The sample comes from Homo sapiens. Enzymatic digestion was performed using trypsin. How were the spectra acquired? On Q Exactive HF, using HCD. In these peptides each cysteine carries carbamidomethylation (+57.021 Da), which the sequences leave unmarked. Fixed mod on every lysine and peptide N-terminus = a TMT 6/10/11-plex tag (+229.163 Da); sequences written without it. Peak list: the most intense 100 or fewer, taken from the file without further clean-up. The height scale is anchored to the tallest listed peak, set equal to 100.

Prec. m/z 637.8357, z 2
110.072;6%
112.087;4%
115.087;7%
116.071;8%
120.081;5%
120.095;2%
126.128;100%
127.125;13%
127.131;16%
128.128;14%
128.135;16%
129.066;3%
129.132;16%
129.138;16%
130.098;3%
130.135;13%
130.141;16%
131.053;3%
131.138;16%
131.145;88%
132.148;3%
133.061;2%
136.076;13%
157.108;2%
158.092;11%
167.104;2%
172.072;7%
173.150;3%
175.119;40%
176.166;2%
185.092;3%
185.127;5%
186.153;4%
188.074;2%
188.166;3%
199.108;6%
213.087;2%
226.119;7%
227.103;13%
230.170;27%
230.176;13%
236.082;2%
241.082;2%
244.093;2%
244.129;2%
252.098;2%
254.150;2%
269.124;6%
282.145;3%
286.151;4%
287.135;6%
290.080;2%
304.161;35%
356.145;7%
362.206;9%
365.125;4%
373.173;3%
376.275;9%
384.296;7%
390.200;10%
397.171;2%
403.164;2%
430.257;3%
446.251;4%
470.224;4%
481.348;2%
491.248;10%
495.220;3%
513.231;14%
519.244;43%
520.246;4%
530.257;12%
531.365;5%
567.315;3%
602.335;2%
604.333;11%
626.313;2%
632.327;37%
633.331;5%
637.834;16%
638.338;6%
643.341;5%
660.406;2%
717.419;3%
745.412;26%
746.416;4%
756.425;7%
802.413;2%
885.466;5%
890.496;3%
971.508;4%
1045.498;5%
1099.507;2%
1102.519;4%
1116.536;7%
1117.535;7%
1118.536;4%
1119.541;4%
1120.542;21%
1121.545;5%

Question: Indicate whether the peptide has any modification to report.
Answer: The answer is no.

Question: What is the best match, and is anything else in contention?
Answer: CEILPEER, secure, 99%

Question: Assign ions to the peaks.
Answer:
126.13: tag reporter
131.15: tag reporter
519.24: b2+
175.12: y1+
632.33: b3+
304.16: y2+
230.17: whole tag
745.41: b4+
637.83: precursor++
129.13: tag reporter
129.14: tag reporter
127.13: tag reporter
130.14: tag reporter
128.14: tag reporter
131.14: tag reporter
513.23: y4-NH3+
128.13: tag reporter
227.10: internal-PE
127.13: tag reporter
130.14: tag reporter
530.26: y4+
158.09: y1-NH3+
604.33: a3+
491.25: a2+
390.20: b1+
362.21: a1+
756.43: y6+
356.15: internal-PEE
287.14: y2-NH3+
199.11: internal-PE-CO
638.34: precursor++ iso1
885.47: y7+
633.33: b3+ iso1
643.34: y5+
971.51: b6+
286.15: y2-H2O+
520.25: b2+ iso1
112.09: R-NH3 immonium
746.42: b4+ iso1
717.42: a4+
132.15: tag reporter iso1
157.11: y1-H2O+
626.31: y5-NH3+